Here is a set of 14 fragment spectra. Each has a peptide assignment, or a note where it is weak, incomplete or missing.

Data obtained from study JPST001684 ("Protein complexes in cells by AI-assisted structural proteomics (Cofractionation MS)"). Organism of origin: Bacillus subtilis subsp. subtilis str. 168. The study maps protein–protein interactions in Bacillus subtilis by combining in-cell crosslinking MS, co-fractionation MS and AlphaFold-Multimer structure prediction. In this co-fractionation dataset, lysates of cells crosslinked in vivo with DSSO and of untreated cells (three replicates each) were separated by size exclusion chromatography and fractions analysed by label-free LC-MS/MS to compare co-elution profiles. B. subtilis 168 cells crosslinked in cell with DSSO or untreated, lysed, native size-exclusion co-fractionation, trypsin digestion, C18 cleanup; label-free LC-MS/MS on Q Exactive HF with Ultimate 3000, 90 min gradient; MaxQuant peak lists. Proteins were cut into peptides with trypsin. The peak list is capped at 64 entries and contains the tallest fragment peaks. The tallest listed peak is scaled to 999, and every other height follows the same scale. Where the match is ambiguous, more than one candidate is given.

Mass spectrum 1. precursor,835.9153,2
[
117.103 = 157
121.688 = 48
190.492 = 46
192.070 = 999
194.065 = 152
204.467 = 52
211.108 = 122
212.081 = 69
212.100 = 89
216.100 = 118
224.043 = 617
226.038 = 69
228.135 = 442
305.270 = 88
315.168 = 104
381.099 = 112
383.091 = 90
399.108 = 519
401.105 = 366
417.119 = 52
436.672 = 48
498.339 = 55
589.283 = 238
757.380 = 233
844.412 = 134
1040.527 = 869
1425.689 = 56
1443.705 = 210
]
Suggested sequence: VQSTNTPVSPAPSEEK
Reliability: 0.90
Competing matches: none close
Fragment assignments: 211.11 = b2-NH3, 228.14 = b2, 315.17 = b3, 589.28 = y5, 757.38 = y7, 844.41 = y8, 1040.53 = y10, 1425.69 = y14-H2O, 1443.71 = y14

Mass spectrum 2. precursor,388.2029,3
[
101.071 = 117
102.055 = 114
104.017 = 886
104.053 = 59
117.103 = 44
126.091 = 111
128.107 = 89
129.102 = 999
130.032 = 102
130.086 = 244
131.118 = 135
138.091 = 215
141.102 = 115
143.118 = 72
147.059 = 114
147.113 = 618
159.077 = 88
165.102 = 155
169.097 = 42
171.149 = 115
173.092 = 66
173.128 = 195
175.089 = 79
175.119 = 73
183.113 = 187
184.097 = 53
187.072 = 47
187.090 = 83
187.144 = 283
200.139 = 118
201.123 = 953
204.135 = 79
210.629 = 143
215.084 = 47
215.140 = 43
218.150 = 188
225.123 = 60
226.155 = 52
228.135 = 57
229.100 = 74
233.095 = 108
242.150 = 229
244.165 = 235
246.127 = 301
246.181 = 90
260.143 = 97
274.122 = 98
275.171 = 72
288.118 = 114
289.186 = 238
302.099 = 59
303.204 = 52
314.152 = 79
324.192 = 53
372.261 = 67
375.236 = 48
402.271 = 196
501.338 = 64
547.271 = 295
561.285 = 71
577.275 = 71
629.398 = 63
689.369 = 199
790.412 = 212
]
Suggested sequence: C[+71.0371]VVTGEMKPK
Reliability: 0.90
Competing matches: none close
Fragment assignments: 102.06 = Imm-E, 104.05 = Imm-M, 129.10 = y1-H2O, 130.09 = y1-NH3, 147.06 = a1, 147.11 = y1, 226.16 = y2-H2O, 244.17 = y2, 246.13 = a2, 274.12 = b2, 288.12 = int(TGE), 372.26 = y3, 689.37 = y6, 790.41 = y7

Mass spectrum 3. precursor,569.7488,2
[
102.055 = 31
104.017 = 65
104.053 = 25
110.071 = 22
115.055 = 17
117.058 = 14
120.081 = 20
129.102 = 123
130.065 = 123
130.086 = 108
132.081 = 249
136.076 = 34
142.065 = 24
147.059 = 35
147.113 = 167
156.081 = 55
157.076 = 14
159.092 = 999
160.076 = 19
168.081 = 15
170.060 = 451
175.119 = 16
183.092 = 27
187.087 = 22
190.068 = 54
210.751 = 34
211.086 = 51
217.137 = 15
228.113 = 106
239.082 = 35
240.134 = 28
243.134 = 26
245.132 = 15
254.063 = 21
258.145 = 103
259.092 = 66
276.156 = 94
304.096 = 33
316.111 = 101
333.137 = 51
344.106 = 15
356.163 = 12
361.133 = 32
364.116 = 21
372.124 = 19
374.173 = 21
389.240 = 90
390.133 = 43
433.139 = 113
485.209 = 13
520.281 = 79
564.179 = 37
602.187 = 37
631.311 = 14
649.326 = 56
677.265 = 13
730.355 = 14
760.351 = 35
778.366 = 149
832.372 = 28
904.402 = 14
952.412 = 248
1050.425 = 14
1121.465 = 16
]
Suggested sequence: WC[+71.0371]EEMLEK
Reliability: 0.90
Competing matches: none close
Fragment assignments: 102.06 = Imm-E, 104.05 = Imm-M, 129.10 = y1-H2O, 130.09 = y1-NH3, 147.11 = y1, 159.09 = Imm-W, 217.14 = int(ML-CO), 243.13 = int(LE), 245.13 = int(ML), 258.15 = y2-H2O, 259.09 = int(EE), 276.16 = y2, 304.10 = int(C[+71.0371]E), 333.14 = a2, 356.16 = int(EML-H2O), 361.13 = b2, 372.12 = int(EEM-H2O), 374.17 = int(EML), 389.24 = y3, 390.13 = int(EEM), 433.14 = int(C[+71.0371]EE), 520.28 = y4, 564.18 = int(C[+71.0371]EEM), 631.31 = y5-H2O, 649.33 = y5, 760.35 = y6-H2O, 778.37 = y6, 952.41 = y7

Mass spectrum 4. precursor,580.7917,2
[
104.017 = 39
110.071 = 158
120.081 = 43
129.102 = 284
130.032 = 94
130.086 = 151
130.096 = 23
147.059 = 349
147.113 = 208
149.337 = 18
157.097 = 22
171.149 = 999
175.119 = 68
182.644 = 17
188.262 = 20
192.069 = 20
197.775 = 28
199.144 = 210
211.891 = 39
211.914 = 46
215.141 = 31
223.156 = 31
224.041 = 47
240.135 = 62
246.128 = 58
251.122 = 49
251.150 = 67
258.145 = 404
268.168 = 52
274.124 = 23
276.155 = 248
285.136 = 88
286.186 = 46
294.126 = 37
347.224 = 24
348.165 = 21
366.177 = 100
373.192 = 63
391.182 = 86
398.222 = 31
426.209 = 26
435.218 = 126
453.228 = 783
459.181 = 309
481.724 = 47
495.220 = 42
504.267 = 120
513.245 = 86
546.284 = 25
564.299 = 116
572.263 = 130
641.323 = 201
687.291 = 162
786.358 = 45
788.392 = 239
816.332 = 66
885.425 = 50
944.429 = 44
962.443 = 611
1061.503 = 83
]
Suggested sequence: VVC[+71.0371]FHLDEK
Reliability: 0.90
Competing matches: none close
Fragment assignments: 110.07 = Imm-H, 120.08 = Imm-F, 129.10 = y1-H2O, 130.09 = y1-NH3, 147.11 = y1, 171.15 = a2, 199.14 = b2, 223.16 = int(HL-CO), 246.13 = int(VC[+71.0371]-CO), 251.15 = int(HL), 258.15 = y2-H2O, 274.12 = int(VC[+71.0371]), 276.16 = y2, 285.14 = int(FH), 366.18 = int(HLD), 373.19 = b3, 391.18 = y3, 459.18 = int(C[+71.0371]FH), 481.72 = y7^2, 495.22 = int(HLDE), 504.27 = y4, 513.25 = int(FHLD), 572.26 = int(C[+71.0371]FHL), 641.32 = y5, 788.39 = y6, 885.43 = b7, 944.43 = y7-H2O, 962.44 = y7, 1061.50 = y8

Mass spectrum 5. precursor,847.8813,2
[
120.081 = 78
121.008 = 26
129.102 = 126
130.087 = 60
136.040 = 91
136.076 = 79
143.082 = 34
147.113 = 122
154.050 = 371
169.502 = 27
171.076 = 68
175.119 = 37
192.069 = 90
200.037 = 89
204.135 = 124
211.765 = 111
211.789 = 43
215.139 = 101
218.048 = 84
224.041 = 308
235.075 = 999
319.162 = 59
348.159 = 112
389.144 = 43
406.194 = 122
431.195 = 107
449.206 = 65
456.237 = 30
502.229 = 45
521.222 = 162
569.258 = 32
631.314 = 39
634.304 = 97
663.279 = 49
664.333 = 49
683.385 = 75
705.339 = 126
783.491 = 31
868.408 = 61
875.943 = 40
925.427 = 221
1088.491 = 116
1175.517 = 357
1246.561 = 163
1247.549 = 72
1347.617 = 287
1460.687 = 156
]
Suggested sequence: SM[Oxidation]ITASYGYALDSDGK
Reliability: 0.99
Competing matches: none close
Fragment assignments: 129.10 = y1-H2O, 130.09 = y1-NH3, 136.08 = Imm-Y, 147.11 = y1, 171.08 = b2-CH4SO, 204.14 = y2, 215.14 = int(IT), 235.08 = b2, 319.16 = y3, 348.16 = b3, 406.19 = y4, 431.20 = b4-H2O, 449.21 = b4, 502.23 = b5-H2O, 521.22 = y5, 634.30 = y6, 705.34 = y7, 868.41 = y8, 925.43 = y9, 1088.49 = y10, 1175.52 = y11, 1246.56 = y12, 1347.62 = y13, 1460.69 = y14

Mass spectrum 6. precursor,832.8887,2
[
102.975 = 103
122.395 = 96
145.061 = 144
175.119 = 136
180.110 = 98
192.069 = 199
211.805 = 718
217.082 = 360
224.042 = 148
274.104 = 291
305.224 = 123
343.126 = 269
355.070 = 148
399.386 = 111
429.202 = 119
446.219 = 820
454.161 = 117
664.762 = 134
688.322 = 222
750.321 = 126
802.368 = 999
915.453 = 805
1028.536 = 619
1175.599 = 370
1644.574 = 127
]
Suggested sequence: SGESEFLINNQPC[+71.0371]R
Reliability: 0.90
Competing matches: none close
Fragment assignments: 145.06 = b2, 175.12 = y1, 217.08 = int(ES), 274.10 = b3, 343.13 = b4-H2O, 446.22 = y3, 688.32 = y5, 750.32 = b7, 802.37 = y6, 915.45 = y7, 1028.54 = y8, 1175.60 = y9

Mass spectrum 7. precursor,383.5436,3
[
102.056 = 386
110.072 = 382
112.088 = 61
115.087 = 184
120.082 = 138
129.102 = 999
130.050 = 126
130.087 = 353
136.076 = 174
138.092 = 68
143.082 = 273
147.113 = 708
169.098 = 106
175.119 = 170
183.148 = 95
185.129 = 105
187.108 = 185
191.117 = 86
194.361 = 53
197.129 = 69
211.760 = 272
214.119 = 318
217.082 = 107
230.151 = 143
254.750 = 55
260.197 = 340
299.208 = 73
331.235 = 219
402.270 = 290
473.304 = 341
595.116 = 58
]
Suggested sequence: TKTDTEAAALK
Reliability: 0.99
Competing matches: none close
Fragment assignments: 102.06 = Imm-E, 129.10 = y1-H2O, 130.09 = y1-NH3, 147.11 = y1, 214.12 = int(AAA), 230.15 = b2, 260.20 = y2, 331.24 = y3, 402.27 = y4, 473.30 = y5

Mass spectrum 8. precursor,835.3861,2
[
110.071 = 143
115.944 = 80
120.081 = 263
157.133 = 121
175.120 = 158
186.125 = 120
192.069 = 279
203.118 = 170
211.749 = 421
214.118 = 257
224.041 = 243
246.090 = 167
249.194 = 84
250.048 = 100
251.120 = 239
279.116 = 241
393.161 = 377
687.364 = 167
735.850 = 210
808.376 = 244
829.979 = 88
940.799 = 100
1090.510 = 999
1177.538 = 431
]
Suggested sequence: no confident match

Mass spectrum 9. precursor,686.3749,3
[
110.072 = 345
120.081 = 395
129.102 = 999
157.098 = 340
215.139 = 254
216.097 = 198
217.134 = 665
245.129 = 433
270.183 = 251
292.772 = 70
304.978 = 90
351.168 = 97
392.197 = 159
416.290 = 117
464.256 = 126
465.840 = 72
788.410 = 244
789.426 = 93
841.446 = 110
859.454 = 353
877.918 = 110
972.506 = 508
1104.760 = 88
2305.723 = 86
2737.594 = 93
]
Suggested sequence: LRGELSQGMILAGEADGVLK
Reliability: 0.90
Competing matches: none close
Fragment assignments: 129.10 = y1-H2O, 270.18 = int(GVL), 416.29 = y4, 788.41 = y8, 841.45 = b8, 859.45 = y9, 972.51 = b9

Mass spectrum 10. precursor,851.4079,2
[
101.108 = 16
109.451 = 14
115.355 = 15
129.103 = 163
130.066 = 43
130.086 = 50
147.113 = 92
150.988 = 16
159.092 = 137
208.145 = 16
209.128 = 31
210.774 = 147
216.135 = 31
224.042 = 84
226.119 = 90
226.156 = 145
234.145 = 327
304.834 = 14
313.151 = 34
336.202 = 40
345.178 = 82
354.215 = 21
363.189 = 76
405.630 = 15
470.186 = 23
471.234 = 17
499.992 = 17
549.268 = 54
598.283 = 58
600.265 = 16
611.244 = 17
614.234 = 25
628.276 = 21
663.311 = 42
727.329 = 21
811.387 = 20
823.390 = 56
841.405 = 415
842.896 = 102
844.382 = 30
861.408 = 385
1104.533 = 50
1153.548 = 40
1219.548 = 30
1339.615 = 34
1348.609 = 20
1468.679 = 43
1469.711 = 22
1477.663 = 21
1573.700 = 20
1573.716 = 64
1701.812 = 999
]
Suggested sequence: none found

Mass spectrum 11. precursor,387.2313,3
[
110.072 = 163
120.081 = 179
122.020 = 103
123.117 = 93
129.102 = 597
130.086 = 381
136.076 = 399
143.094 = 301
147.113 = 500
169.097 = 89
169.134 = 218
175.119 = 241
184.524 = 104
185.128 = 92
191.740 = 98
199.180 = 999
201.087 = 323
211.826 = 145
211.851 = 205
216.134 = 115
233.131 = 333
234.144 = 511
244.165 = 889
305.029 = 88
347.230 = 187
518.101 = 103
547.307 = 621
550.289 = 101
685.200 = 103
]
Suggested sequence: KKPSKGSVNSK
Reliability: 0.55
Competing matches: something else, 0.45
Fragment assignments: 129.10 = b2^2, 130.09 = y1-NH3, 147.11 = y1, 216.13 = y2-H2O, 234.14 = y2

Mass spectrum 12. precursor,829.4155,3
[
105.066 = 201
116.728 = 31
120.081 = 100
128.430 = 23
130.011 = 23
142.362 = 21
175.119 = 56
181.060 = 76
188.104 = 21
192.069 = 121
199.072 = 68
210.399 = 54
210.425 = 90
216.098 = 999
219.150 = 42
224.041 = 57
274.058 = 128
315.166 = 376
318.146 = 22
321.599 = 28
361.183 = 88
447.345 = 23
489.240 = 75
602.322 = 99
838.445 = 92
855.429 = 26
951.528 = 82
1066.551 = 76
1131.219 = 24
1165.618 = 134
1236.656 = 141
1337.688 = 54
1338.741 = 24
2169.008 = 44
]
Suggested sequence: unidentified

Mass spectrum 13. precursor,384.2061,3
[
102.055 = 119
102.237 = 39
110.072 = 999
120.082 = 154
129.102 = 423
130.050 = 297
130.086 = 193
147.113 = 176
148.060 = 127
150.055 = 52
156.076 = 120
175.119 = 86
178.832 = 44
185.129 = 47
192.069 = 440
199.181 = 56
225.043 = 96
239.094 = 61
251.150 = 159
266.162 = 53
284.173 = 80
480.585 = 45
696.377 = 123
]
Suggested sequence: unknown

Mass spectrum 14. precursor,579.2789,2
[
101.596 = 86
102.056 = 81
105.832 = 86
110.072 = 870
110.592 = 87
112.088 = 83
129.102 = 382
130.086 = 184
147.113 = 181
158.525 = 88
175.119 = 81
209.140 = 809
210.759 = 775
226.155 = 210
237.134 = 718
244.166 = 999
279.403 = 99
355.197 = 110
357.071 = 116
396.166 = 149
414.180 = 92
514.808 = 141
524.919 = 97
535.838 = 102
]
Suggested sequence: none found